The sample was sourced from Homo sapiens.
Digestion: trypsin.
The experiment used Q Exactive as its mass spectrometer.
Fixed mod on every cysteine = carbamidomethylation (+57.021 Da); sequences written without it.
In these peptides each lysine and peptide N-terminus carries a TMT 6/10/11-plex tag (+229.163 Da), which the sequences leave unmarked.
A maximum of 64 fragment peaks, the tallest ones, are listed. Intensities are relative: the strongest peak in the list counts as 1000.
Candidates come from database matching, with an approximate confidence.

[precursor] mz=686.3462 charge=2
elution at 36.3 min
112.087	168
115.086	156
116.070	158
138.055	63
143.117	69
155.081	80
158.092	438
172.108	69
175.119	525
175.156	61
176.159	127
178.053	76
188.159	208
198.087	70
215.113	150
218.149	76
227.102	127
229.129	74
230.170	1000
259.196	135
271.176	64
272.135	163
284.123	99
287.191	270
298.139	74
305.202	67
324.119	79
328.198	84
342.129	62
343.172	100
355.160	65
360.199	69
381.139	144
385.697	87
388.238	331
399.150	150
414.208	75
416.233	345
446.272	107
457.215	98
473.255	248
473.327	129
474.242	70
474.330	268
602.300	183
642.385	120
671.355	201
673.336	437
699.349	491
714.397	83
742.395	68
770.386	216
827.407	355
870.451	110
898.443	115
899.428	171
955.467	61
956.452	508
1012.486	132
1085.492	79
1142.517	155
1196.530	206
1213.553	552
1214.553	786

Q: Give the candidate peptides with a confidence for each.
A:
- GEGPEAGAGGAGGR	secure

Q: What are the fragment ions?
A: 175.119 = y1; 360.199 = y4; 474.242 = y6; 602.300 = y8; 673.336 = y9; 899.428 = y11; 956.452 = y12; 1085.492 = y13; 287.191 = b1; 416.233 = b2; 473.255 = b3; 699.349 = b5; 770.386 = b6; 827.407 = b7; 898.443 = b8; 955.467 = b9; 1012.486 = b10; 158.092 = y1-17; 215.113 = y2-17; 272.135 = y3-17; 343.172 = y4-17; 457.215 = y6-17; 259.196 = a1; 388.238 = a2; 671.355 = a5; 742.395 = a6; 870.451 = a8; 155.081 = int GP; 227.102 = int PE; 284.123 = int EGP; 298.139 = int PEA; 355.160 = int GPEA; 112.087 = R-17 immonium; 230.170 = tag ion

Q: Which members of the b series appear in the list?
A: b1, b2, b3, b5, b6, b7, b8, b9 and b10.